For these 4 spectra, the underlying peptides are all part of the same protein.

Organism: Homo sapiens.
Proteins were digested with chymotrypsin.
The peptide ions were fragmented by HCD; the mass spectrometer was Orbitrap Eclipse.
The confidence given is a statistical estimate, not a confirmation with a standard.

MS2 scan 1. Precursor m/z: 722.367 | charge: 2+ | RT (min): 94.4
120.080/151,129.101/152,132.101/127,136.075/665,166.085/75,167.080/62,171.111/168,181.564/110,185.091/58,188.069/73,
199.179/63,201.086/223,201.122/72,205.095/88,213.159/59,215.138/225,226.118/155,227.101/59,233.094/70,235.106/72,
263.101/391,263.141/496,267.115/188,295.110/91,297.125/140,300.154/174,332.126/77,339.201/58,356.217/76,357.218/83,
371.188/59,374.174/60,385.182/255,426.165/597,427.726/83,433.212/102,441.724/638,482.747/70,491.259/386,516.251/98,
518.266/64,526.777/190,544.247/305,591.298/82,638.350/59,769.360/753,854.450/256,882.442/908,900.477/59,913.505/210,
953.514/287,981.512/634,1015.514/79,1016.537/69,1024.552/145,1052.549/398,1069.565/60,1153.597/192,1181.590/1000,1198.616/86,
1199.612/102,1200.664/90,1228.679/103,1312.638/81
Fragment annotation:
  132.101 y1 +L
  263.141 y2 +M
  900.477 y8
  544.247 b5
  769.360 b7 +PQ
  385.182 b7^2
  882.442 b8 +I
  441.724 b8^2
  981.512 b9 +V
  491.259 b9^2
  1052.549 b10 +A
  526.777 b10^2
  1181.590 b11 +E
  591.298 b11^2
  1312.638 b12 +M
  374.174 y3-H2O
  953.514 y9-H2O
  433.212 b8-NH3^2
  482.747 b9-NH3^2
  518.266 b10-NH3^2
  516.251 a5
  854.450 a8
  1024.552 a10
  1153.597 a11
  171.111 internal VA
  201.086 internal AE
  213.159 internal IV
  226.118 internal PQ
  300.154 internal VAE
  332.126 internal AEM
  339.201 internal PQI
  638.350 internal PQIVAE
Peptide call: DRSNAPQIVAEML
Estimated probability: 99%

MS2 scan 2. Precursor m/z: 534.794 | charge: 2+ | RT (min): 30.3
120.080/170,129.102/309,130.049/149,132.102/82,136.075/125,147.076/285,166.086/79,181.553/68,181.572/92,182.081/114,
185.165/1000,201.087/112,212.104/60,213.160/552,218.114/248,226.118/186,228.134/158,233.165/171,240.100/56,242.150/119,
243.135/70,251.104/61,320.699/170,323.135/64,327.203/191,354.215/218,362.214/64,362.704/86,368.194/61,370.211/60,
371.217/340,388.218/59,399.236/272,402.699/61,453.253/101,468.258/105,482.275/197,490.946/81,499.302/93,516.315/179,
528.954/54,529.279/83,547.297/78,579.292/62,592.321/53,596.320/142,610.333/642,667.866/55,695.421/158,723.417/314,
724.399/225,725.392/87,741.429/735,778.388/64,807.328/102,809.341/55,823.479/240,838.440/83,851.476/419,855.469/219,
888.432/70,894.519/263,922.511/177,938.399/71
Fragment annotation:
  147.076 y1 +Q
  218.114 y2 +A
  399.236 b3 +RLE
  610.333 b5 +PN
  723.417 b6 +L
  362.214 b6^2
  851.476 b7 +Q
  922.511 b8 +A
  130.049 y1-NH3
  201.087 y2-NH3
  592.321 b5-H2O
  453.253 b8-NH3^2
  695.421 a6
  823.479 a7
  894.519 a8
Peptide call: RLEPNLQAQ
Estimated probability: 99%

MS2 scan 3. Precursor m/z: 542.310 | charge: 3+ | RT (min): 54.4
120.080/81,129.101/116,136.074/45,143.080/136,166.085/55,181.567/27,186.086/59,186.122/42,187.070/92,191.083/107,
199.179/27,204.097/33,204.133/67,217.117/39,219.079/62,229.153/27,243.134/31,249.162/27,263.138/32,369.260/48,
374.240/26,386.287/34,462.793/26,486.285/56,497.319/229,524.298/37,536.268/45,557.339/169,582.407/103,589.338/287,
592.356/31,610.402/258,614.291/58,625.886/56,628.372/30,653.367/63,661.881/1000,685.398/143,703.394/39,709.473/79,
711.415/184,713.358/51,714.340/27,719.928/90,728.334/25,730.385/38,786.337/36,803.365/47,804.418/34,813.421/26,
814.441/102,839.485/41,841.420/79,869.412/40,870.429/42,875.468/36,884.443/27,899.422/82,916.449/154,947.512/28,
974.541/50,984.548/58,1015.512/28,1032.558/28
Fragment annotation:
  204.097 y2 +QG
  803.365 y7
  916.449 y8 +I
  1015.512 y9 +V
  369.260 b3 +RVI
  497.319 b4 +Q
  249.162 b4^2
  610.402 b5 +I
  709.473 b6 +V
  661.881 b11^2
  711.415 b12^2 +V
  186.086 y2-H2O
  187.070 y2-NH3
  786.337 y7-NH3
  899.422 y8-NH3
  120.080 b2-NH3^2
  653.367 b11-NH3^2
  582.407 a5
Peptide call: RVIQIVINRDDVQG
Estimated probability: 99%

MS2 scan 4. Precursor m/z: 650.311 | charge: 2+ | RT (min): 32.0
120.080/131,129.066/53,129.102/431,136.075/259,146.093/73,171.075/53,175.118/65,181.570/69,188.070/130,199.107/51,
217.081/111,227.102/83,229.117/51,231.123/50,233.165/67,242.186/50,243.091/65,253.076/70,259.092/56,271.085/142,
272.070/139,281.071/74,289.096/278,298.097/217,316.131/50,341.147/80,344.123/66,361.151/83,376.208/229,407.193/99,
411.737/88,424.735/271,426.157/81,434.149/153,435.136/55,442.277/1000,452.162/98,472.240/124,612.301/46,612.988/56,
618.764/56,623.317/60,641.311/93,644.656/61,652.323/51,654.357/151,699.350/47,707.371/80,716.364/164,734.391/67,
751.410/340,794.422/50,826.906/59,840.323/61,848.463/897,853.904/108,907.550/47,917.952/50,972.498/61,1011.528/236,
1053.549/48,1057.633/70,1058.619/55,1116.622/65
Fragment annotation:
  175.118 y1 +R
  442.277 y4 +PAV
  654.357 y6 +PD
  751.410 y7 +P
  376.208 y7^2
  848.463 y8 +P
  424.735 y8^2
  1011.528 y9 +Y
  289.096 b2 +QC[Carbamidomethyl]
  452.162 b3 +Y
  271.085 b2-H2O
  272.070 b2-NH3
  434.149 b3-H2O
  435.136 b3-NH3
  641.311 prec-H2O^2
  407.193 internal PPPD
  136.075 immonium Y
Peptide call: QC[Carbamidomethyl]YPPPDPAVR
Estimated probability: 99%

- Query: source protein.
  AP-2 complex subunit alpha-2 (AP2A2, O94973).

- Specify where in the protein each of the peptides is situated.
  QCYPPPDPAVR (266-276), DRSNAPQIVAEML (397-409), RVIQIVINRDDVQG (463-476), RLEPNLQAQ (906-914).

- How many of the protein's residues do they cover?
  47 of 939 residues covered (5%).